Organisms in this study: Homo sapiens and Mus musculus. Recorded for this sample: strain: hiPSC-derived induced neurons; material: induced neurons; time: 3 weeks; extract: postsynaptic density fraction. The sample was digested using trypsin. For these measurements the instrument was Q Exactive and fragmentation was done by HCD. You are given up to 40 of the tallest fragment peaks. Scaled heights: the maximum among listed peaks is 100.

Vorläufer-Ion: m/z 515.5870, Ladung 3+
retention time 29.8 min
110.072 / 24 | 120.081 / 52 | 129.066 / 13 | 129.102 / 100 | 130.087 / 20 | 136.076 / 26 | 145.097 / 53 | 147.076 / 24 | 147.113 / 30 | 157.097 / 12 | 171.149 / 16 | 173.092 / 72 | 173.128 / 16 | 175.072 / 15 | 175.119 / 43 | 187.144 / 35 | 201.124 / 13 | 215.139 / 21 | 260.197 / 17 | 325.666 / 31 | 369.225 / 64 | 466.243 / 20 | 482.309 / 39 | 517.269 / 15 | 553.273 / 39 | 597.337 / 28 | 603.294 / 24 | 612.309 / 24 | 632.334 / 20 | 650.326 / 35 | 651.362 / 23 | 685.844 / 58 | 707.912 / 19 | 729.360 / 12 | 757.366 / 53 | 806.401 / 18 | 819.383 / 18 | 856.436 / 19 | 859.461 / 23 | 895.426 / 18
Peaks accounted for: 120.081: imm F, 147.076: a2, 175.072: b2, 175.119: y1, 325.666: y6^2, 466.243: y4, 553.273: y5, 612.309: y12^2, 650.326: y6, 685.844: y13^2, 729.360: y14^2, 895.426: b9
Putative peptide: SSFSRVSGSPSSGFR
ID confidence: 0.99
Other possibilities: none
Elemental formula: C65H101N21O23; Calculated mass: 1543.7379 Da; Bond coverage: 7 of 14; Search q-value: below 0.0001; Neutral mass: 1543.739 Da; Residues whose order the peaks leave open: S4-S9, S12-F14